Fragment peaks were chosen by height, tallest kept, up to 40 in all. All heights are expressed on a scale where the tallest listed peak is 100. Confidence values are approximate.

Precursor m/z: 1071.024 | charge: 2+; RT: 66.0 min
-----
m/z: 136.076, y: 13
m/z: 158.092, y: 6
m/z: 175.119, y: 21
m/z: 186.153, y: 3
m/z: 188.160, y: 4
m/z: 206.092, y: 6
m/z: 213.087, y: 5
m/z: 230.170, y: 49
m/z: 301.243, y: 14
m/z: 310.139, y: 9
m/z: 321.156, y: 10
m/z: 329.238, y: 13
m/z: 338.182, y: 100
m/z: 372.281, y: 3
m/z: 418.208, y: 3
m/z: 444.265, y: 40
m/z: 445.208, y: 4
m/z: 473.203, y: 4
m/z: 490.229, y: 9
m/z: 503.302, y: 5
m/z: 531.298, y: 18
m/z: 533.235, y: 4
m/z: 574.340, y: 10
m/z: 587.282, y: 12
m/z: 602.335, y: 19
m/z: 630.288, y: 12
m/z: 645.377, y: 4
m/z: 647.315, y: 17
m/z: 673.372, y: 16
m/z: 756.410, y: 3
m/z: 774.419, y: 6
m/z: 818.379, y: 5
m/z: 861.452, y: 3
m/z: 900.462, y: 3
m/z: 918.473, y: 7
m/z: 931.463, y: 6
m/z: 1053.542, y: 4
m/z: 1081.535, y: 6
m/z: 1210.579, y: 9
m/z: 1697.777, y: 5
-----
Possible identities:
1) (tmt)-VDSAATSGYEIGNPPDYR	0.99
Modified residues: a TMT 6/10/11-plex tag on the N-terminus | Calculated monoisotopic mass: 2140.0276 Da | Explained intensity: 91% | Bonds covered: 14 of 17 | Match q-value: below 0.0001 | Observed mass: 2140.033 Da | Residues whose order the peaks leave open: G12-N13, P14-D16
Peak labels:
-----
m/z: 136.076, y: 13, assignment: Y immonium
m/z: 158.092, y: 6, assignment: y1-NH3+
m/z: 175.119, y: 21, assignment: y1+
m/z: 186.153, y: 3, assignment: none
m/z: 188.160, y: 4, assignment: none
m/z: 206.092, y: 6, assignment: none
m/z: 213.087, y: 5, assignment: int(PD)
m/z: 230.170, y: 49, assignment: tag ion
m/z: 301.243, y: 14, assignment: a1+
m/z: 310.139, y: 9, assignment: int(PPD)
m/z: 321.156, y: 10, assignment: y2-NH3+
m/z: 329.238, y: 13, assignment: b1+
m/z: 338.182, y: 100, assignment: y2+
m/z: 372.281, y: 3, assignment: none
m/z: 418.208, y: 3, assignment: none
m/z: 444.265, y: 40, assignment: b2+
m/z: 445.208, y: 4, assignment: none
m/z: 473.203, y: 4, assignment: int(PPDY)
m/z: 490.229, y: 9, assignment: none
m/z: 503.302, y: 5, assignment: a3+
m/z: 531.298, y: 18, assignment: b3+
m/z: 533.235, y: 4, assignment: y4-NH3+
m/z: 574.340, y: 10, assignment: a4+
m/z: 587.282, y: 12, assignment: none
m/z: 602.335, y: 19, assignment: b4+
m/z: 630.288, y: 12, assignment: y5-NH3+
m/z: 645.377, y: 4, assignment: a5+
m/z: 647.315, y: 17, assignment: y5+
m/z: 673.372, y: 16, assignment: b5+
m/z: 756.410, y: 3, assignment: b6-H2O+
m/z: 774.419, y: 6, assignment: b6+
m/z: 818.379, y: 5, assignment: y7+
m/z: 861.452, y: 3, assignment: b7+
m/z: 900.462, y: 3, assignment: b8-H2O+
m/z: 918.473, y: 7, assignment: b8+
m/z: 931.463, y: 6, assignment: y8+
m/z: 1053.542, y: 4, assignment: a9+
m/z: 1081.535, y: 6, assignment: b9+
m/z: 1210.579, y: 9, assignment: b10+
m/z: 1697.777, y: 5, assignment: y16+
-----

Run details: Biological source: Homo sapiens. The sample: run type: fraction series; material: cells; fraction: 2. Protease: trypsin. Spectra were acquired by HCD fragmentation; the instrument was Q Exactive HF.